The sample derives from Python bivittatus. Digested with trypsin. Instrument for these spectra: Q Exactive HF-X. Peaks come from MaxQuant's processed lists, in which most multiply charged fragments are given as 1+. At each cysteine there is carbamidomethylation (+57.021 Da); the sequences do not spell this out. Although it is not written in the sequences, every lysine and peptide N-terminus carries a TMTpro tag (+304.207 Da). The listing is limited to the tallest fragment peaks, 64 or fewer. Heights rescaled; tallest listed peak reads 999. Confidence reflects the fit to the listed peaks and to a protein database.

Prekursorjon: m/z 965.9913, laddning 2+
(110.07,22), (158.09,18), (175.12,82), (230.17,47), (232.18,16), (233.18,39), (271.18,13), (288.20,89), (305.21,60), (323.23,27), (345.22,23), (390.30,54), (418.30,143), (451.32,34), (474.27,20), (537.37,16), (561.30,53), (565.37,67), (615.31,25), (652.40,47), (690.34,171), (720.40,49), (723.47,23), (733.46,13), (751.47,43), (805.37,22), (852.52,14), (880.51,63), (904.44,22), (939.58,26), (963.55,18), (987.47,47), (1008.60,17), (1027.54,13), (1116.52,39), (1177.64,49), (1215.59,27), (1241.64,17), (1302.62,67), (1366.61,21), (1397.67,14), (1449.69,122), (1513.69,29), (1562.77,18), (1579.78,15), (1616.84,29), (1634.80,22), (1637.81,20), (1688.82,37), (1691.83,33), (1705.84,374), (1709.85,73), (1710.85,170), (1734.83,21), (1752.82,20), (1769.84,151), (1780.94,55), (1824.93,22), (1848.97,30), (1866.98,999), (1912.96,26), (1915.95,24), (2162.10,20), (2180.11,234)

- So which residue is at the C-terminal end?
  R (arginine).

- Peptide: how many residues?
  Residues: 14.

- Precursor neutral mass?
  1929.968 Da, calculated as (m/z − 1.00728) × 2.

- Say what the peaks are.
  - y1-NH3, 158.09
- y1, 175.12
- y2-NH3, 271.18
- y2, 288.20
- intact tag, 305.21
- a1, 390.30
- b1, 418.30
- y4, 474.27
- a2, 537.37
- y5, 561.30
- b2, 565.37
- b3, 652.40
- y6, 690.34
- a4, 723.47
- b4-H2O, 733.46
- b4, 751.47
- y7, 805.37
- a5, 852.52
- b5, 880.51
- y8, 904.44
- b6-CH4SO, 963.55
- y9-CH4SO, 987.47
- b6, 1027.54
- y10-CH4SO, 1116.52
- b8-CH4SO, 1177.64
- y11-CH4SO, 1215.59
- b8, 1241.64
- y12-CH4SO, 1302.62
- y12, 1366.61
- y13-CH4SO, 1449.69
- y13, 1513.69
- b12-CH4SO, 1579.78

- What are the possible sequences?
    LFSVEM(ox)VDESGEIR: 99%

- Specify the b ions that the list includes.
  b1, b2, b3, b4, b5, b6 and b8.

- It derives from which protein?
  Replication protein A subunit (RPA1, A0A9F2WF78), residues 178 to 191.

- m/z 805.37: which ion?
  Peak m/z 805.37 -> y7: the last 7 residues (DESGEIR), charge 1+.

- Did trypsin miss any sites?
  None were missed.